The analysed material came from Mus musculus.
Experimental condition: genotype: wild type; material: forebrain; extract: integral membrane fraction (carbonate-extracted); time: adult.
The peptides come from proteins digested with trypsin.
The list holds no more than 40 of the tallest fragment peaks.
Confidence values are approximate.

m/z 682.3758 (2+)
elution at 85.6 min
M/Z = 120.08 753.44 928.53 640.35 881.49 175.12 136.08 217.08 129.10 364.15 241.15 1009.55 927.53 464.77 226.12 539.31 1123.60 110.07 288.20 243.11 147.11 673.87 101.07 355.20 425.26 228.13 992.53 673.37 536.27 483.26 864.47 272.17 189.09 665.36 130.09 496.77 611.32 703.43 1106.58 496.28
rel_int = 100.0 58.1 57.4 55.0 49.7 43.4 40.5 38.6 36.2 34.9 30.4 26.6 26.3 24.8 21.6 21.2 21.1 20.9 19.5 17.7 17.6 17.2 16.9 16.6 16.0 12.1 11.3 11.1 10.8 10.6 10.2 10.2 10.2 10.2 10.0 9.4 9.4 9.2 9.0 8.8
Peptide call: (fo)-VLNQQLTNHIR
Chance of being right: 90%
Other contenders: n/a
Modifications: formylation on the N-terminus | Precursor mass error: +0.2 ppm | Bonds covered: 9 of 10 | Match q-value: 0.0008 | Measured neutral mass: 1362.737 Da
Fragment assignments:
mz,ion
175.12,y1
288.20,y2
425.26,y3
539.31,y4
640.35,y5
753.44,y6
881.49,y7
1009.55,y8
1123.60,y9
241.15,b2
355.20,b3
483.26,b4
611.32,b5
864.47,y7-NH3
992.53,y8-NH3
496.28,y8-H2O^2
496.77,y8-NH3^2
1106.58,y9-NH3
673.37,parent-H2O^2
673.87,parent-NH3^2
228.13,internal LN
243.11,internal NQ
101.07,immonium Q
110.07,immonium H